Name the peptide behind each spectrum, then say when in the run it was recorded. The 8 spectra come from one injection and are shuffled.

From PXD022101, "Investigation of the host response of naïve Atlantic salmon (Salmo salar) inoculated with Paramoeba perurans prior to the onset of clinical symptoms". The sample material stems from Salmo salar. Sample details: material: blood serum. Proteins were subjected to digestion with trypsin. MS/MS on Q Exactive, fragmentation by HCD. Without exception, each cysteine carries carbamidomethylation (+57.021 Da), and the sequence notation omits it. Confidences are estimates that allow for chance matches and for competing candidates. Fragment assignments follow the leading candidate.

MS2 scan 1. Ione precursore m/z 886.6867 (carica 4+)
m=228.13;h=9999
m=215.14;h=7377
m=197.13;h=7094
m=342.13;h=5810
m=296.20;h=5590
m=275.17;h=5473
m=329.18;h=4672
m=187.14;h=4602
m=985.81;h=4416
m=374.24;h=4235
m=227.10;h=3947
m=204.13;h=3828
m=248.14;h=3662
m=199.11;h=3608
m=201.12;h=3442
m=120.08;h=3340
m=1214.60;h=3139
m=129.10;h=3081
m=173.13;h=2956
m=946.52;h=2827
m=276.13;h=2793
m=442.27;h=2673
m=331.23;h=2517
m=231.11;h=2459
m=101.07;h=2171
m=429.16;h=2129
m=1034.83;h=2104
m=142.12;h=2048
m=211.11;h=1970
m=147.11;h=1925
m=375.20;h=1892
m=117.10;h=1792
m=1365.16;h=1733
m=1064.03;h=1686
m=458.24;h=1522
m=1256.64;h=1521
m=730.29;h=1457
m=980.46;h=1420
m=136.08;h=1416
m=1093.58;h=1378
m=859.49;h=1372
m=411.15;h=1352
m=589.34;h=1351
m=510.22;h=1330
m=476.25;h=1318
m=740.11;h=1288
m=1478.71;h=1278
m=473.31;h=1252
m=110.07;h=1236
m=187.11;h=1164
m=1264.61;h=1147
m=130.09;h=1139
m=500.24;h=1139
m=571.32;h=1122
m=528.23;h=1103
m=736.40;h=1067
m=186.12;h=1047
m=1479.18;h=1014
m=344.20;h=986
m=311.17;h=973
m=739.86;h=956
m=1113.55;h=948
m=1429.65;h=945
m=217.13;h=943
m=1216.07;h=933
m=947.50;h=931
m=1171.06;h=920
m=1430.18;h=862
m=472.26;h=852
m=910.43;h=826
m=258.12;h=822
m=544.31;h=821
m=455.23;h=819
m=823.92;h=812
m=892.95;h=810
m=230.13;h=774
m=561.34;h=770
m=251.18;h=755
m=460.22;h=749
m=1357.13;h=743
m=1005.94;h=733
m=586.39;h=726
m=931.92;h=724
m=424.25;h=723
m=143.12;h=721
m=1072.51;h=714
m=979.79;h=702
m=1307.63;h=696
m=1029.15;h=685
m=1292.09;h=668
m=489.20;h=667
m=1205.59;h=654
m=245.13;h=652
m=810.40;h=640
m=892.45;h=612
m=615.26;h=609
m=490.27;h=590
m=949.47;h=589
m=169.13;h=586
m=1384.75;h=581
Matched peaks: 147.11 (y1 +K), 204.13 (y2 +G), 275.17 (y3 +A), 374.24 (y4 +V), 473.31 (y5 +V), 586.39 (y6 +L), 859.49 (y9 +GSE), 946.52 (y10 +S), 1093.58 (y11 +F), 1256.64 (y12 +Y), 1384.75 (y13 +K), 823.92 (y15²⁺ +FD), 892.45 (y16²⁺ +H), 949.47 (y17²⁺ +N), 1064.03 (y19²⁺ +TQ), 1113.55 (y20²⁺ +V), 1171.06 (y21²⁺ +D), 1214.60 (y22²⁺ +S), 1307.63 (y24²⁺ +SV), 1365.16 (y25²⁺ +D), 910.43 (y25³⁺), 985.81 (y27³⁺ +PE), 1034.83 (y28³⁺ +F), 215.14 (b2 +IT), 442.27 (b4 +VQ), 589.34 (b5 +F), 129.10 (y1-H2O), 130.09 (y1-NH3), 186.12 (y2-H2O), 187.11 (y2-NH3), 1205.59 (y22-H2O²⁺), 197.13 (b2-H2O), 296.20 (b3-H2O), 424.25 (b4-H2O), 571.32 (b5-H2O), 187.14 (a2), 561.34 (a5), 173.13 (internal TV-CO), 199.11 (internal PE-CO), 201.12 (internal TV), 217.13 (internal FP-CO), 227.10 (internal PE), 228.13 (internal VQ), 245.13 (internal FP), 248.14 (internal QF-CO), 276.13 (internal QF), 311.17 (internal TVQ-H2O), 329.18 (internal TVQ), 342.13 (internal PED), 375.20 (internal VQF), 429.16 (internal PEDS), 472.26 (internal VQFP), 476.25 (internal TVQF), 489.20 (internal FPED), 528.23 (internal PEDSV), 101.07 (Q immonium), 110.07 (H immonium), 120.08 (F immonium), 136.08 (Y immonium), 892.95 (y16²⁺ iso1)
Candidates, best first:
#1 ITVQFPEDSVSDVTQNHFDKYFSGSELVVAGK: 99%
Retention time: 48.1 min

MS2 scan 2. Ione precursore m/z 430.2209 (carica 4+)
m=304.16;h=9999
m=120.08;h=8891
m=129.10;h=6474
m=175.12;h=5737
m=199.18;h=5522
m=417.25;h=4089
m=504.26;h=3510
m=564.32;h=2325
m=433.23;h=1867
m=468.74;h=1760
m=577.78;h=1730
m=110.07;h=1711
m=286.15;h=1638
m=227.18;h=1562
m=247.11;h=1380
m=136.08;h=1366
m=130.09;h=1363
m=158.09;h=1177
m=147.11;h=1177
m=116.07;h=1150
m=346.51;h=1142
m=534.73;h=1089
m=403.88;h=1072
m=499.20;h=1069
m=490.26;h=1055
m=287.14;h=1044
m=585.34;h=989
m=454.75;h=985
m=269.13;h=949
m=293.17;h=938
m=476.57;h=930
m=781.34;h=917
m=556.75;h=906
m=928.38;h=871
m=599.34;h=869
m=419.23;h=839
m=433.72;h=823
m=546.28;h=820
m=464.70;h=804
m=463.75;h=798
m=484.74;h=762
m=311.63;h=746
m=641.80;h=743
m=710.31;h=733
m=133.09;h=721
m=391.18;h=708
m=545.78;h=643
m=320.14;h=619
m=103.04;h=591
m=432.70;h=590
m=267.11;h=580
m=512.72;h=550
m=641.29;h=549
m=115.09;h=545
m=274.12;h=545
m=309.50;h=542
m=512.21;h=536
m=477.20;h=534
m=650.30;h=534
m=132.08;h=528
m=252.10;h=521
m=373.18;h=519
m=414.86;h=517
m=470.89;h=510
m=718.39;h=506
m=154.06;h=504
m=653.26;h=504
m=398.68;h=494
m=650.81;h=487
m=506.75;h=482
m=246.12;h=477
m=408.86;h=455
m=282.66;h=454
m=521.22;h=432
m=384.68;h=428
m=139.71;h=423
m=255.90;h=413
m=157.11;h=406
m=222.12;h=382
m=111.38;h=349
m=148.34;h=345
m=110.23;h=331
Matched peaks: 175.12 (y1 +R), 304.16 (y2 +E), 417.25 (y3 +L), 564.32 (y4 +F), 282.66 (y4²⁺), 227.18 (b2 +LL), 599.34 (b5 +KED), 433.23 (b7²⁺ +EH), 468.74 (b8²⁺ +A), 504.26 (b9²⁺ +A), 577.78 (b10²⁺ +M(ox)), 157.11 (y1-H2O), 158.09 (y1-NH3), 286.15 (y2-H2O), 287.14 (y2-NH3), 718.39 (y6-CH4SO), 199.18 (a2), 267.11 (internal EH), 110.07 (H immonium), 120.08 (F immonium)
Candidates, best first:
#1 LLKEDEHAAM(ox)FLER: 99%
Retention time: 27.8 min

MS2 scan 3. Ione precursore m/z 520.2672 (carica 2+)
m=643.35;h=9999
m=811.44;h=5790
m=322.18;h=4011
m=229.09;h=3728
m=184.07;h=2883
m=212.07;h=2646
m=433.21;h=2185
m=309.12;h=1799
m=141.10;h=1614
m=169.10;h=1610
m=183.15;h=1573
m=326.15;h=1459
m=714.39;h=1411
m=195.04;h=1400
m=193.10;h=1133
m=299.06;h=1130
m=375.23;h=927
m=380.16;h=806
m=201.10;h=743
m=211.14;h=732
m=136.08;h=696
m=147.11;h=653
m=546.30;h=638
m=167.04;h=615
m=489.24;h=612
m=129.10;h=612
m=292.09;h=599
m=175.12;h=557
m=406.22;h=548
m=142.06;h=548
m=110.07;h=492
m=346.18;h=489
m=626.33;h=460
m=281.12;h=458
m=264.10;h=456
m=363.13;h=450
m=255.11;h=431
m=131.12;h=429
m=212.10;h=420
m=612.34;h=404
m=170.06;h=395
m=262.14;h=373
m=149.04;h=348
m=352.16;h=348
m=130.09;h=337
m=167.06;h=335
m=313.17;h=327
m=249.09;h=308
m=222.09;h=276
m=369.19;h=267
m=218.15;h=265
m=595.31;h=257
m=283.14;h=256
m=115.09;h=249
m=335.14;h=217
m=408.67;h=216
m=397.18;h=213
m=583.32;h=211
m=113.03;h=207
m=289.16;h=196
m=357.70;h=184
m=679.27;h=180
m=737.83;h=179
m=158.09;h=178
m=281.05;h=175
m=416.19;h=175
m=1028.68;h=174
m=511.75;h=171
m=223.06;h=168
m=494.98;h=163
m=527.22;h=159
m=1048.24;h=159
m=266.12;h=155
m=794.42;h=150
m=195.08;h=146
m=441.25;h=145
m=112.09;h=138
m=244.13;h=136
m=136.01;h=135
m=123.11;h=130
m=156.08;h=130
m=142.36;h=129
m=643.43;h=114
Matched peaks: 175.12 (y1 +R), 289.16 (y3 +GG), 346.18 (y4 +G), 433.21 (y5 +S), 546.30 (y6 +I), 643.35 (y7 +P), 322.18 (y7²⁺), 714.39 (y8 +A), 357.70 (y8²⁺), 811.44 (y9 +P), 406.22 (y9²⁺), 229.09 (b2 +NN), 326.15 (b3 +P), 397.18 (b4 +A), 158.09 (y1-NH3), 416.19 (y5-NH3), 626.33 (y7-NH3), 313.17 (y7-H2O²⁺), 794.42 (y9-NH3), 212.07 (b2-NH3), 309.12 (b3-NH3), 380.16 (b4-NH3), 201.10 (a2), 369.19 (a4), 511.75 (parent-NH3²⁺), 141.10 (internal PA-CO), 169.10 (internal PA), 183.15 (internal PI-CO), 211.14 (internal PI), 212.10 (internal NP), 283.14 (internal NPA), 112.09 (R-NH3 immonium)
Candidates, best first:
#1 NNPAPISGGGR: 99%
Retention time: 12.1 min

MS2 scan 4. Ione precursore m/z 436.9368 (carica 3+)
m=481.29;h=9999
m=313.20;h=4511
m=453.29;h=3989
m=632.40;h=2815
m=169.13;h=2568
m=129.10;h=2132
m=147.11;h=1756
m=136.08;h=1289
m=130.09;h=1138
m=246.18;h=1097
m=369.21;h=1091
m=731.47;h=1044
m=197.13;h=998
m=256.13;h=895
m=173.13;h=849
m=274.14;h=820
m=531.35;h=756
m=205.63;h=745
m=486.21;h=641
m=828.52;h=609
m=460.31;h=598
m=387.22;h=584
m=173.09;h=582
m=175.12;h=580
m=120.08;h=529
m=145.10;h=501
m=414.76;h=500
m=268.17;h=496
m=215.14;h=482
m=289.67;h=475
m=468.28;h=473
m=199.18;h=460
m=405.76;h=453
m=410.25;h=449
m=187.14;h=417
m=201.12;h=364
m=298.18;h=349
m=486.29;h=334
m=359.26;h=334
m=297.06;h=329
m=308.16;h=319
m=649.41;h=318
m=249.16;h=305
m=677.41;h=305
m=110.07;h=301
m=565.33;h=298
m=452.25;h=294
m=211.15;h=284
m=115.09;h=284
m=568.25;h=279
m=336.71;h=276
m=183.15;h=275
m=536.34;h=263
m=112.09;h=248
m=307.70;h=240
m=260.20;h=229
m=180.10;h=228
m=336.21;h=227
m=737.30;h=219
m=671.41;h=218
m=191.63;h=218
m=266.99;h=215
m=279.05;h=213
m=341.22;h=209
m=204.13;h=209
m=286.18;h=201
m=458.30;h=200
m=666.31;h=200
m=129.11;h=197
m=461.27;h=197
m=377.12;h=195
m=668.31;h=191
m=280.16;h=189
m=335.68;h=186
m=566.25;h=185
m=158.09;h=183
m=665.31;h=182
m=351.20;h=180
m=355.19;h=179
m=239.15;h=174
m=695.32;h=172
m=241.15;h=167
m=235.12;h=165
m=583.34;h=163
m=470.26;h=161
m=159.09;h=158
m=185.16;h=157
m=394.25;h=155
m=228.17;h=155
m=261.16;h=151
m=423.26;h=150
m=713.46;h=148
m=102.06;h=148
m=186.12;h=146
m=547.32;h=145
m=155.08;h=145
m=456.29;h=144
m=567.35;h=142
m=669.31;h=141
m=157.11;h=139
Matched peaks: 147.11 (y1 +K), 246.18 (y2 +V), 359.26 (y3 +L), 460.31 (y4 +T), 531.35 (y5 +A), 632.40 (y6 +T), 731.47 (y7 +V), 828.52 (y8 +P), 414.76 (y8²⁺), 313.20 (b3 +RVG), 410.25 (b4 +P), 205.63 (b4²⁺), 481.29 (b5 +A), 241.15 (b5²⁺), 289.67 (b6²⁺ +P), 677.41 (b7 +V), 129.10 (y1-H2O), 130.09 (y1-NH3), 228.17 (y2-H2O), 307.70 (y6-H2O²⁺), 713.46 (y7-H2O), 405.76 (y8-H2O²⁺), 239.15 (b2-NH3), 120.08 (b2-NH3²⁺), 129.11 (a1), 453.29 (a5), 649.41 (a7), 145.10 (internal TA-CO), 155.08 (internal GP), 169.13 (internal PV-CO), 173.09 (internal TA), 173.13 (internal VT-CO), 187.14 (internal TL-CO), 197.13 (internal PV), 201.12 (internal VT), 215.14 (internal TL), 256.13 (internal TAT-H2O), 268.17 (internal APV), 274.14 (internal TAT), 280.16 (internal PVT-H2O), 286.18 (internal ATL), 298.18 (internal PVT), 369.21 (internal APVT), 387.22 (internal TATL), 470.26 (internal PVTAT), 583.34 (internal PVTATL), 112.09 (R-NH3 immonium)
Candidates, best first:
#1 RVGPAPVTATLVK: 99%
Retention time: 23.5 min

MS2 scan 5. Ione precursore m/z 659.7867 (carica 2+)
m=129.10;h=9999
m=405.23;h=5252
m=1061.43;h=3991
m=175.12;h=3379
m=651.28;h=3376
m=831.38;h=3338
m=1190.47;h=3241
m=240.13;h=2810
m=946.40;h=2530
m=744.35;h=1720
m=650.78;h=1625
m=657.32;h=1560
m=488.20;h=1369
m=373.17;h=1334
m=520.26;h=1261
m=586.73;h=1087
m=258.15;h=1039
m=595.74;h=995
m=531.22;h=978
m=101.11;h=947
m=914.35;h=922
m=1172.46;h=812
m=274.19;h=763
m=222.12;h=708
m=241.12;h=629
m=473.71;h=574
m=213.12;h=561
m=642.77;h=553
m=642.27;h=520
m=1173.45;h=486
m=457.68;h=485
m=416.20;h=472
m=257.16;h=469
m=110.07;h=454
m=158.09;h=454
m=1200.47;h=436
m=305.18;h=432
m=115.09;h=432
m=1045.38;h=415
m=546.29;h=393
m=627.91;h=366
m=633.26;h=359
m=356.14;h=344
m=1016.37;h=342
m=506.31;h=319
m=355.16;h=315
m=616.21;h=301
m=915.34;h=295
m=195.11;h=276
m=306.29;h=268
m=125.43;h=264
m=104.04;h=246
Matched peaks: 175.12 (y1 +R), 274.19 (y2 +V), 405.23 (y3 +M), 520.26 (y4 +D), 657.32 (y5 +H), 744.35 (y6 +S), 831.38 (y7 +S), 416.20 (y7²⁺), 946.40 (y8 +D), 473.71 (y8²⁺), 1061.43 (y9 +D), 531.22 (y9²⁺), 1190.47 (y10 +E), 595.74 (y10²⁺), 258.15 (b2 +KE), 373.17 (b3 +D), 488.20 (b4 +D), 914.35 (b8), 457.68 (b8²⁺), 1045.38 (b9 +M), 158.09 (y1-NH3), 257.16 (y2-NH3), 1172.46 (y10-H2O), 1173.45 (y10-NH3), 586.73 (y10-H2O²⁺), 240.13 (b2-H2O), 241.12 (b2-NH3), 355.16 (b3-H2O), 356.14 (b3-NH3), 101.11 (a1), 650.78 (parent-H2O²⁺), 651.28 (parent-NH3²⁺), 110.07 (H immonium)
Candidates, best first:
#1 KEDDSSHDMVR: 99%
Retention time: 8.0 min

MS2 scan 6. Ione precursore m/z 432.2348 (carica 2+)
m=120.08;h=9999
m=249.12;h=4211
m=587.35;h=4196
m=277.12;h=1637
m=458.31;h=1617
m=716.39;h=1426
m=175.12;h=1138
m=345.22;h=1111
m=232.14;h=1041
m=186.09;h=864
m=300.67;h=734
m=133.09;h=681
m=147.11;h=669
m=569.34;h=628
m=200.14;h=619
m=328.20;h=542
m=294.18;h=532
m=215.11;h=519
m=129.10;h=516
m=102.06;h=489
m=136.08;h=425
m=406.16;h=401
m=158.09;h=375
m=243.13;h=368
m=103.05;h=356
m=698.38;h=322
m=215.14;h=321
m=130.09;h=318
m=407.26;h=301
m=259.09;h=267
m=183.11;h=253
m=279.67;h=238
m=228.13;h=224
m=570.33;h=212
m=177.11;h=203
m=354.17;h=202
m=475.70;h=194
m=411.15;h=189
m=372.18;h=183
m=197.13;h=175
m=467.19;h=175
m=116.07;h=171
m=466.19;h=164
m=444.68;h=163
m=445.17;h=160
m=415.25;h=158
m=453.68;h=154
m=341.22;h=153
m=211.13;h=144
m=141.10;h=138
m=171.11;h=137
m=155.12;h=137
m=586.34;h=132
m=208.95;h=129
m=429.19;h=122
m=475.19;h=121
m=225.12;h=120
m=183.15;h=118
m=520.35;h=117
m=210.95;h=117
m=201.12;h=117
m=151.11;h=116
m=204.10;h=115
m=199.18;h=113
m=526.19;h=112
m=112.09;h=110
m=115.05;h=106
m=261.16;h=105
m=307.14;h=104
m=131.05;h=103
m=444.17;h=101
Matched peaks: 175.12 (y1 +R), 232.14 (y2 +G), 345.22 (y3 +L), 458.31 (y4 +I), 587.35 (y5 +E), 294.18 (y5²⁺), 716.39 (y6 +E), 277.12 (b2 +FE), 406.16 (b3 +E), 158.09 (y1-NH3), 215.11 (y2-NH3), 328.20 (y3-NH3), 569.34 (y5-H2O), 698.38 (y6-H2O), 249.12 (a2), 171.11 (internal LG), 215.14 (internal EI-CO), 225.12 (internal EI-H2O), 243.13 (internal EI), 259.09 (internal EE), 354.17 (internal EEI-H2O), 372.18 (internal EEI), 102.06 (E immonium), 112.09 (R-NH3 immonium), 120.08 (F immonium)
Candidates, best first:
#1 FEEILGR: 99%
Retention time: 27.4 min

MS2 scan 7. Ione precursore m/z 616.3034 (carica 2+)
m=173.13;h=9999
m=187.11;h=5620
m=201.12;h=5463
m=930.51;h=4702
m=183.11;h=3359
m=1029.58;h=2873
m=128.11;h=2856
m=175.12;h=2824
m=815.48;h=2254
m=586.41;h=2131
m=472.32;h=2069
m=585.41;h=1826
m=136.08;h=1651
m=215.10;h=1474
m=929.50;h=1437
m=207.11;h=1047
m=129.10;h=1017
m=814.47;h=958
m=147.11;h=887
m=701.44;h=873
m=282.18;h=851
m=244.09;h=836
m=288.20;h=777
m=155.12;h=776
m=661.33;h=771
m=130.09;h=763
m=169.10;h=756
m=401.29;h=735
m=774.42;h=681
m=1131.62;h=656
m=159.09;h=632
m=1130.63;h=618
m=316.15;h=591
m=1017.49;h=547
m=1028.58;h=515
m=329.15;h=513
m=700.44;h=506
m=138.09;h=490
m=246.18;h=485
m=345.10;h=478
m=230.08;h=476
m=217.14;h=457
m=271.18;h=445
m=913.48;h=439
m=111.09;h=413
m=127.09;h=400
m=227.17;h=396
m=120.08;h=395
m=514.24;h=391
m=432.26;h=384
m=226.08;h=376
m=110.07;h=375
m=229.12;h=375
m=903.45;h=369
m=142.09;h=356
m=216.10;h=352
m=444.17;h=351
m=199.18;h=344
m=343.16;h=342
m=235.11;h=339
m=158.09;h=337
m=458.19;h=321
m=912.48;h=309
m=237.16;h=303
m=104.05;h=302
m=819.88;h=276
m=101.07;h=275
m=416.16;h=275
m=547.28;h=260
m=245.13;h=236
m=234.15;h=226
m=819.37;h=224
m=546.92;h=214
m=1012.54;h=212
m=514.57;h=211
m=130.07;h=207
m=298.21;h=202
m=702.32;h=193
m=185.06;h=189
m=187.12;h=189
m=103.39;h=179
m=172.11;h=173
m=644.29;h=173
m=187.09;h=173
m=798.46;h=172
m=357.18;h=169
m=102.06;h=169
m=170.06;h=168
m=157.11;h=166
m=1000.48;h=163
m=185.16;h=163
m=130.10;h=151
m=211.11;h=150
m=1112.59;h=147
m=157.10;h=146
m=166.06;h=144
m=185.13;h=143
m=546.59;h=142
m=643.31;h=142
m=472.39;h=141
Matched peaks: 147.11 (y1 +K), 246.18 (y2 +V), 432.26 (y3 +W), 547.28 (y4 +D), 661.33 (y5 +N), 774.42 (y6 +I), 903.45 (y7 +E), 1017.49 (y8 +N), 215.10 (b2 +DV), 329.15 (b3 +N), 458.19 (b4 +E), 129.10 (y1-H2O), 130.09 (y1-NH3), 1000.48 (y8-NH3), 187.11 (a2), 102.06 (E immonium), 159.09 (W immonium)
Candidates, best first:
#1 DVNEINDWVK: 99%
Probable co-eluting peptide: VTVDNDIALLR [z=2] - 175.12 (y1), 201.12 (b2), 288.20 (y2), 401.29 (y3), 472.32 (y4), 585.41 (y5), 644.29 (b6), 700.44 (y6), 814.47 (y7), 929.50 (y8), 1028.58 (y9)
Retention time: 36.3 min

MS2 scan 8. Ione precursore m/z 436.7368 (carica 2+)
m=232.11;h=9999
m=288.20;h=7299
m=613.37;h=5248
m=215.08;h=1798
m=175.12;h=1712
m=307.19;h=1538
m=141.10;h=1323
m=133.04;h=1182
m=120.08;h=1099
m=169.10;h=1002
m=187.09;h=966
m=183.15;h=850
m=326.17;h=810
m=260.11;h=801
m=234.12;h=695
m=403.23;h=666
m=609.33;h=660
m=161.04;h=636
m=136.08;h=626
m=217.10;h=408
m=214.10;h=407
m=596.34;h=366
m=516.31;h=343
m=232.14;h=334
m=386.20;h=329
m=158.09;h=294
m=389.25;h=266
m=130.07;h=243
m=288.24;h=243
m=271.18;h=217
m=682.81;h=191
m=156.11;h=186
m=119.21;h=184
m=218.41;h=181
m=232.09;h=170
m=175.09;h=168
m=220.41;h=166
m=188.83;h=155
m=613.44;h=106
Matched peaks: 175.12 (y1 +R), 288.20 (y2 +L), 403.23 (y3 +D), 516.31 (y4 +I), 613.37 (y5 +P), 307.19 (y5²⁺), 260.11 (b2 +CV), 158.09 (y1-NH3), 271.18 (y2-NH3), 386.20 (y3-NH3), 596.34 (y5-NH3), 133.04 (a1), 232.11 (a2), 326.17 (internal PID)
Candidates, best first:
#1 CVPIDLR: 99%
Retention time: 26.4 min